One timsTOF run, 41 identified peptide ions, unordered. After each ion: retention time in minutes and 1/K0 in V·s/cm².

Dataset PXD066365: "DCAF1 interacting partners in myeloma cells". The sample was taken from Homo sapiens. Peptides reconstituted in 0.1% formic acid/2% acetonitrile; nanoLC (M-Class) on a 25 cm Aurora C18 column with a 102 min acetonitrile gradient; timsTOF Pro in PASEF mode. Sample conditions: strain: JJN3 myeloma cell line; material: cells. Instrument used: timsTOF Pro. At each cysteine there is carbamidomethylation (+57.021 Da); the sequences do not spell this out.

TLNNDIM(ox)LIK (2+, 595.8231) RT 67.4 min; 1/K0 = 0.903
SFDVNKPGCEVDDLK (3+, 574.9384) RT 60.3 min; 1/K0 = 0.791
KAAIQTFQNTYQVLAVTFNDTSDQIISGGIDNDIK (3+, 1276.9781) RT 111.7 min; 1/K0 = 1.171
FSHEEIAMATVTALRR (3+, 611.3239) RT 71.1 min; 1/K0 = 0.904
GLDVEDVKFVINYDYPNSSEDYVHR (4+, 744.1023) RT 94.8 min; 1/K0 = 0.965
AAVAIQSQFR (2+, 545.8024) RT 52.1 min; 1/K0 = 0.859
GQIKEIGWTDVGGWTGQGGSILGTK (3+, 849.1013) RT 94.8 min; 1/K0 = 0.974
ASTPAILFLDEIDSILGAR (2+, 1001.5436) RT 119.0 min; 1/K0 = 1.144
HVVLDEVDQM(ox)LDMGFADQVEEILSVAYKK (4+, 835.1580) RT 114.0 min; 1/K0 = 1.009
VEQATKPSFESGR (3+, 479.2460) RT 34.6 min; 1/K0 = 0.811
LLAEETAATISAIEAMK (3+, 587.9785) RT 103.8 min; 1/K0 = 0.903
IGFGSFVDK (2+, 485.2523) RT 72.8 min; 1/K0 = 0.806
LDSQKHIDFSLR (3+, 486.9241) RT 52.6 min; 1/K0 = 0.818
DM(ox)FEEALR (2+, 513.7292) RT 56.6 min; 1/K0 = 0.843
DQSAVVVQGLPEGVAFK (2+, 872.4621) RT 90.8 min; 1/K0 = 1.080
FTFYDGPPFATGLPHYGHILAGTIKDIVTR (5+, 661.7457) RT 107.9 min; 1/K0 = 0.952
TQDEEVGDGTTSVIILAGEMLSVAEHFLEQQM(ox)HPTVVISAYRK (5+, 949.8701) RT 117.3 min; 1/K0 = 1.103
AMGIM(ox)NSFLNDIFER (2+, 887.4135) RT 108.2 min; 1/K0 = 1.105
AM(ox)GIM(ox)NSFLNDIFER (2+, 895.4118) RT 104.1 min; 1/K0 = 1.095
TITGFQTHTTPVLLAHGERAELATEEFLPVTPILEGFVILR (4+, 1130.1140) RT 112.4 min; 1/K0 = 1.187
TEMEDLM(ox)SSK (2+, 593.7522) RT 40.4 min; 1/K0 = 0.882
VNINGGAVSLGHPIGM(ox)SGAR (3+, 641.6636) RT 60.3 min; 1/K0 = 0.908
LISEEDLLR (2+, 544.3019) RT 74.1 min; 1/K0 = 0.852
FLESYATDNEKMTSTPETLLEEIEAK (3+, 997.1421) RT 103.1 min; 1/K0 = 1.052
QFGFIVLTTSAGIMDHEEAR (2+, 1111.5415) RT 99.1 min; 1/K0 = 1.329
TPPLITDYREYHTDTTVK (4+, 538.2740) RT 64.1 min; 1/K0 = 0.838
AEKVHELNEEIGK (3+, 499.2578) RT 36.6 min; 1/K0 = 0.782
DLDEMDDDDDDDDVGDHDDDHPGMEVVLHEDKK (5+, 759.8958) RT 70.8 min; 1/K0 = 0.926
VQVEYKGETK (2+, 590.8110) RT 14.9 min; 1/K0 = 0.912
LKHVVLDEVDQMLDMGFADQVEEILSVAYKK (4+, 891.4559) RT 116.0 min; 1/K0 = 1.016
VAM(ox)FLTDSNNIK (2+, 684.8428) RT 60.9 min; 1/K0 = 0.946
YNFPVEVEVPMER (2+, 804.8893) RT 93.4 min; 1/K0 = 1.018
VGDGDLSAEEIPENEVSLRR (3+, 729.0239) RT 72.7 min; 1/K0 = 0.939
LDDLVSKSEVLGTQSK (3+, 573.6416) RT 63.0 min; 1/K0 = 0.815
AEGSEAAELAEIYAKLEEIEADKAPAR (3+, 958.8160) RT 102.7 min; 1/K0 = 1.097
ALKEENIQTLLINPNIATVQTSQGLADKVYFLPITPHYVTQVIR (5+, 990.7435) RT 108.5 min; 1/K0 = 1.150
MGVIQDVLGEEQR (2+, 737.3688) RT 83.4 min; 1/K0 = 0.980
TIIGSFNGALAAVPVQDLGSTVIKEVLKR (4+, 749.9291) RT 111.0 min; 1/K0 = 1.006
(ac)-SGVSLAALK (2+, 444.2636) RT 78.7 min; 1/K0 = 0.792
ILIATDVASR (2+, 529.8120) RT 59.2 min; 1/K0 = 0.857
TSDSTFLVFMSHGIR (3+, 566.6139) RT 93.0 min; 1/K0 = 0.882